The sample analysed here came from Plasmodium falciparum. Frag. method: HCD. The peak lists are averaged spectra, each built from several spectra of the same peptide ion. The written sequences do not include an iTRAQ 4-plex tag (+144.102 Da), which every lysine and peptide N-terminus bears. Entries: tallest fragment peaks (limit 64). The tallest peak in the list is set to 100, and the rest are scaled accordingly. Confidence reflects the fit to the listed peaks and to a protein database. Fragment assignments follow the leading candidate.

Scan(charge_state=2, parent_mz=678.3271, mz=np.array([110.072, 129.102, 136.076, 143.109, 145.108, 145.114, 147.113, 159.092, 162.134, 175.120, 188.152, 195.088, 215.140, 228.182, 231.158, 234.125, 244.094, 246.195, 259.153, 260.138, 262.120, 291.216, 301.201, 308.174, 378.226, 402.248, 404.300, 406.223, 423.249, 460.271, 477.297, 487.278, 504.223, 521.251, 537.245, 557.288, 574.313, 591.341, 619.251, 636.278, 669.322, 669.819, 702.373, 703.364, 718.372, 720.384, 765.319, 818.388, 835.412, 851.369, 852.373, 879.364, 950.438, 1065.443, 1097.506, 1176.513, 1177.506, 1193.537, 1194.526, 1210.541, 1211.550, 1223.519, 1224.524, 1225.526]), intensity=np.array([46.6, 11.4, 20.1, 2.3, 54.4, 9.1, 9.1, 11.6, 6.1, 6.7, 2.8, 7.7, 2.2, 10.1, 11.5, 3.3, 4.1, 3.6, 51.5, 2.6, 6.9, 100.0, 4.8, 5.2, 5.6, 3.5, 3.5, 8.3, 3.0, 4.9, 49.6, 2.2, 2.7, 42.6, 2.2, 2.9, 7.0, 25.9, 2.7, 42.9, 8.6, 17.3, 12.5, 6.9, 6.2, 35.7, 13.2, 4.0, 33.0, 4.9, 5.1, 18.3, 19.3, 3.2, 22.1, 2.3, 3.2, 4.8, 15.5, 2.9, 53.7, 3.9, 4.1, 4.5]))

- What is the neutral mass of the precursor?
  1354.640 Da. Working: subtract the proton mass 1.00728 from the m/z, then multiply by 2.

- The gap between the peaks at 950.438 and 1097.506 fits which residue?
  Gap: 147.068 | Match: phenylalanine (F) | Residue mass: 147.068

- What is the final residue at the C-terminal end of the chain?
  Lysine, i.e. K.

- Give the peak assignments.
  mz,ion
291.22,y1
477.30,y2
591.34,y3
720.38,y4
835.41,y5
950.44,y6
1097.51,y7
259.15,b1
406.22,b2
521.25,b3
636.28,b4
765.32,b5
879.36,b6
1065.44,b7
460.27,y2-NH3
574.31,y3-NH3
702.37,y4-H2O
818.39,y5-NH3
504.22,b3-NH3
619.25,b4-NH3
231.16,a1
378.23,a2
851.37,a6
669.32,precursor-H2O++
669.82,precursor-NH3++
244.09,internal EN
159.09,Imm-W
145.11,intact tag
703.36,y4-H2O isotope
852.37,a6 isotope

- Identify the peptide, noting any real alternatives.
  #1 NFDDENWK (99%)